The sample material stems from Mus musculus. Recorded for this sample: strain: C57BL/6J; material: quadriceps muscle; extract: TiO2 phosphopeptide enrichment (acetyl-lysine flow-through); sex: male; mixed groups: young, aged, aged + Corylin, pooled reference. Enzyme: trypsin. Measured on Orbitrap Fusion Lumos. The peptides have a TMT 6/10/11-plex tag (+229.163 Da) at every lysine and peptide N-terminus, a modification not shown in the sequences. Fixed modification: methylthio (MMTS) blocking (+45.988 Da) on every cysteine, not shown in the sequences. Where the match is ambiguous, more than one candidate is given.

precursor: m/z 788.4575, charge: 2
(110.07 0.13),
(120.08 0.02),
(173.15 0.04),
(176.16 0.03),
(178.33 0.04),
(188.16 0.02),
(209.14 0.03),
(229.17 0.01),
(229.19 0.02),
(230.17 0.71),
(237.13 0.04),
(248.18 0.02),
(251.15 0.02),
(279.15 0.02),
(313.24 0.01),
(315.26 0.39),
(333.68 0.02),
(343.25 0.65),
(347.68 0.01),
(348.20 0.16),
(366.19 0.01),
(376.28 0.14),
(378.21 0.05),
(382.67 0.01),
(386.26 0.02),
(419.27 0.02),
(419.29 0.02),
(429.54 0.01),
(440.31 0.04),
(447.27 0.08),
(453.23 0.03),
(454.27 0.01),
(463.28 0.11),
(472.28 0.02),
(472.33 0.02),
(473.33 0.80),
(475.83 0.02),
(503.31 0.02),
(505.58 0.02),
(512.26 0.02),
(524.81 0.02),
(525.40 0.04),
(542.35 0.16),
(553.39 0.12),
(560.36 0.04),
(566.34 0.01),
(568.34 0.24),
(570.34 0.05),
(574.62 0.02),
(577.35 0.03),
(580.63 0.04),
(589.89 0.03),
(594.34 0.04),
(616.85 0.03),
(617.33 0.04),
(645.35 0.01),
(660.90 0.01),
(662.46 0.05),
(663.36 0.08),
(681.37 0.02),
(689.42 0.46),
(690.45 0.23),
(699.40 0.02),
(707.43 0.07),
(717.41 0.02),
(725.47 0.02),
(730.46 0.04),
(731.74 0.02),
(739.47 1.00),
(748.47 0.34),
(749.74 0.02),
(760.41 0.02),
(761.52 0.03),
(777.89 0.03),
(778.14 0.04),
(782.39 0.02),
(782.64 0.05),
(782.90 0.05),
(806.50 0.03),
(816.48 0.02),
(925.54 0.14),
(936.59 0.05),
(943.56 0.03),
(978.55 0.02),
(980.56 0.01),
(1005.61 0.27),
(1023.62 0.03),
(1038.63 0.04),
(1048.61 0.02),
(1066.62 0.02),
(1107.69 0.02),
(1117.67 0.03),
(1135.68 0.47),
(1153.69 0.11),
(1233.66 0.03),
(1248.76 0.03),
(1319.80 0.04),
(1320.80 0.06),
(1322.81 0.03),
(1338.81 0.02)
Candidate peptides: {"IPLHVFS(ph)PK": "99%"}
Elemental formula: C67[13C]8H121N14[15N]2O18P; Calculated monoisotopic mass: 1574.8991 Da; Matched intensity: 75%; Cleavages seen: 7 of 8; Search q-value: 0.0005; Precursor neutral mass: 1574.900 Da
Matched peaks:
110.07 → imm H
120.08 → imm F
209.14 → internal HV-CO
230.17 → cleaved tag
237.13 → internal HV
251.15 → internal LH
315.26 → a1
343.25 → b1
348.20 → internal PLH
376.28 → y1
386.26 → b5-H2O^2
440.31 → b2
447.27 → internal PLHV
463.28 → y6-H3PO4^2
473.33 → y2
503.31 → b7-H3PO4^2
512.26 → y6^2
525.40 → a3
542.35 → y3-H3PO4
553.39 → b3
568.34 → y8-H3PO4^2
594.34 → internal PLHVF
617.33 → y8^2
662.46 → a4
689.42 → y4-H3PO4
690.45 → b4
739.47 → prec-H3PO4^2
925.54 → y6-H3PO4
936.59 → b6
1005.61 → b7-H3PO4
1038.63 → y7-H3PO4
1135.68 → y8-H3PO4
1233.66 → y8